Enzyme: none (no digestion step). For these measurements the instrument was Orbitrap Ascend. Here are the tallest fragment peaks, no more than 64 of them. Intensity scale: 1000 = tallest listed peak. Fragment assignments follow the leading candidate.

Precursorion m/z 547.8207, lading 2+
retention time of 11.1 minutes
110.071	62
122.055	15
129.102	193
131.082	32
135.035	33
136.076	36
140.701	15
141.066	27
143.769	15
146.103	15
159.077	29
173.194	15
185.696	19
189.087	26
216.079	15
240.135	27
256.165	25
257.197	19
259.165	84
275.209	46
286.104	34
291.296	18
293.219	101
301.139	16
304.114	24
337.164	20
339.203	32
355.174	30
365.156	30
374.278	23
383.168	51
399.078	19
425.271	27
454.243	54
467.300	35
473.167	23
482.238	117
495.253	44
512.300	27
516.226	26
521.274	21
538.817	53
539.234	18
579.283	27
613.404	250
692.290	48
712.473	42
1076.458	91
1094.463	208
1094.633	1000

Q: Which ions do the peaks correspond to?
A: 110.071 [imm(H)] | 129.102 [y1-H2O] | 131.082 [a2] | 141.066 [b2-H2O] | 159.077 [b2] | 257.197 [y2-H2O] | 275.209 [y2] | 339.203 [PIQ internal] | 355.174 [a4] | 365.156 [b4-H2O] | 383.168 [b4] | 425.271 [y7++] | 454.243 [a5] | 467.300 [PIQK internal] | 482.238 [b5] | 512.300 [y9++] | 538.817 [precursor-H2O++] | 579.283 [b6] | 613.404 [y5] | 712.473 [y6] | 1094.633 [precursor]

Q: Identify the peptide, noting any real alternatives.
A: ASSHVPIQKK (almost certain, 99%)